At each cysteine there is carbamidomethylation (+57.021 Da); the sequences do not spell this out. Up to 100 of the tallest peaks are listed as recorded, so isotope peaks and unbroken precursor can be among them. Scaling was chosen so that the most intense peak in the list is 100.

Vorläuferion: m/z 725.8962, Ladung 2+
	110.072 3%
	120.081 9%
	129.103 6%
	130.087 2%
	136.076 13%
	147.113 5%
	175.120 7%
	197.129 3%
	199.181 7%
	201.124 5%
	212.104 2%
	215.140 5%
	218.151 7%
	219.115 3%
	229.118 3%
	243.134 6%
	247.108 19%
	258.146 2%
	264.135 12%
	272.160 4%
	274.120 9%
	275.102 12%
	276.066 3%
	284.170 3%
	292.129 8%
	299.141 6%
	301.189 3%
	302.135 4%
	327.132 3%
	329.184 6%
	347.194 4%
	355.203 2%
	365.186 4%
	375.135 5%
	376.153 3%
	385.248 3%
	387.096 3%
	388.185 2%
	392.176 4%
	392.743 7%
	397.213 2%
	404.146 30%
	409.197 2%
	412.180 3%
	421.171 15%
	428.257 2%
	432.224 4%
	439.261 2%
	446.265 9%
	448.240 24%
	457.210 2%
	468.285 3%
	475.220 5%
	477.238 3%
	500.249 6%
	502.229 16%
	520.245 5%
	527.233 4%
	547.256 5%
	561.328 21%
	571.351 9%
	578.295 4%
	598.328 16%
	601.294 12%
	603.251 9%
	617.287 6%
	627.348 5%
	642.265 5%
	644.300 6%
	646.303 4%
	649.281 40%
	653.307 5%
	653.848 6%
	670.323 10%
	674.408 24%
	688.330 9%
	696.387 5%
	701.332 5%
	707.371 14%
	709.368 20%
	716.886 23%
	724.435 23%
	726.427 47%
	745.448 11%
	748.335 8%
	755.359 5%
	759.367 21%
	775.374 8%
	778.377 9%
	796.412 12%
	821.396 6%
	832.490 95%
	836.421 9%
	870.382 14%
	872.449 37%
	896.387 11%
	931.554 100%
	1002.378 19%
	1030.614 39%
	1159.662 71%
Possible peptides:
  QYEVVSALLTEAK 0.99
Theoretical neutral mass: 1449.7715 Da | Precursor error: +4.4 ppm | Matched intensity: 57% | Cleavages seen: 11 of 12 | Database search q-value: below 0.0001 | Protein: Uncharacterized protein (BN1205_083300, B9PTP9) | Position in protein: 339-351 | Protein's organism: Toxoplasma gondii | Neutral mass: 1449.778 Da
Labelled peaks:
- y1-H2O, 129.10
- y1-NH3, 130.09
- Imm-Y, 136.08
- y1, 147.11
- internal-LT-H2O, 197.13
- y2-NH3, 201.12
- internal-LT, 215.14
- y2, 218.15
- internal-EV, 229.12
- internal-VSA, 258.15
- a2, 264.14
- internal-SAL, 272.16
- b2-H2O, 274.12
- b2-NH3, 275.10
- b2, 292.13
- internal-TEA, 302.14
- y3-H2O, 329.18
- y3, 347.19
- internal-SALL, 385.25
- b3-NH3, 404.15
- b3, 421.17
- y4, 448.24
- b4-H2O, 502.23
- b4, 520.25
- y5, 561.33
- b5-H2O, 601.29
- y6, 674.41
- b6-H2O, 688.33
- parent-H2O^2, 716.89
- y7, 745.45
- b7-H2O, 759.37
- y8, 832.49
- b8-H2O, 872.45
- y9, 931.55
- y10, 1030.61
- y11, 1159.66

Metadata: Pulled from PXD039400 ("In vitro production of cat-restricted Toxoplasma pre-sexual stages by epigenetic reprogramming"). Organisms in this study: Homo sapiens and Toxoplasma gondii RH. Conditions of this sample: strain: RH AP2XII-1 mAID / AP2XI-2 mAID; material: infected human foreskin fibroblast cells; genotype: AP2XII-1 and AP2XI-2 conditional double knockdown (auxin-inducible degron); treatment: indole-3-acetic acid (AP2 depletion); time: 48 h; medium: DMEM with 10% fetal bovine serum. Enzyme: trypsin. Acquired on Q Exactive HF.